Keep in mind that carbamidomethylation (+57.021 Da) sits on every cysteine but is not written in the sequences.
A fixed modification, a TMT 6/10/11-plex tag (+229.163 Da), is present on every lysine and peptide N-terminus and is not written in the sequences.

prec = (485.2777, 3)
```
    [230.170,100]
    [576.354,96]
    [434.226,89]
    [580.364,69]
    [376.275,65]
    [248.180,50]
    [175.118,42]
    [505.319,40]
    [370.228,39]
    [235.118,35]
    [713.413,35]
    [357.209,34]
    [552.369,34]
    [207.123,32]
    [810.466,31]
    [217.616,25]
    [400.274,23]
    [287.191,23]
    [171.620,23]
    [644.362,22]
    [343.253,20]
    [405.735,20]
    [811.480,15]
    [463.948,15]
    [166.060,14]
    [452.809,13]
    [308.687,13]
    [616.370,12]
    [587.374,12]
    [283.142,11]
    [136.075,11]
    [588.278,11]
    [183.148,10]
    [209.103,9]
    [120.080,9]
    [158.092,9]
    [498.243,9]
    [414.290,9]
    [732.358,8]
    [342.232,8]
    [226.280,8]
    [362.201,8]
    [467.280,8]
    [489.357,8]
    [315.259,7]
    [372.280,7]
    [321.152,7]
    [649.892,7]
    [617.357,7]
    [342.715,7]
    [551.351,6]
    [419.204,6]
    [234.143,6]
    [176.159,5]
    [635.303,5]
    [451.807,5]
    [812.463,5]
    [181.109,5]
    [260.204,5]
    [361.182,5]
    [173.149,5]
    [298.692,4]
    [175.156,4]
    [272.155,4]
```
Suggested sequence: GM[+15.9949]PLPHAEK [99%]
Calculated monoisotopic mass: 1452.8165 Da
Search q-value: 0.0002
Organism: Homo sapiens
Annotation: 230.17 [cleaved tag]; 287.19 [b1]; 357.21 [y4^2]; 370.23 [b2-CH4SO]; 376.28 [y1]; 405.74 [y5^2]; 434.23 [b2]; 463.95 [prec-CH4SO^3]; 467.28 [b3-CH4SO]; 505.32 [y2]; 576.35 [y3]; 580.36 [b4-CH4SO]; 616.37 [a4]; 644.36 [b4]; 713.41 [y4]; 810.47 [y5]

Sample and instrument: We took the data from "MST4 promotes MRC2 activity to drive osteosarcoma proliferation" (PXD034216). The specimen is from Homo sapiens. Sample details: strain: SaOS-2; material: osteosarcoma cells; tmt mix: MST4 overexpression and empty vector control, three replicates each. Proteins were subjected to digestion with trypsin. The instrument in this experiment was Orbitrap Fusion; ions were fragmented by HCD.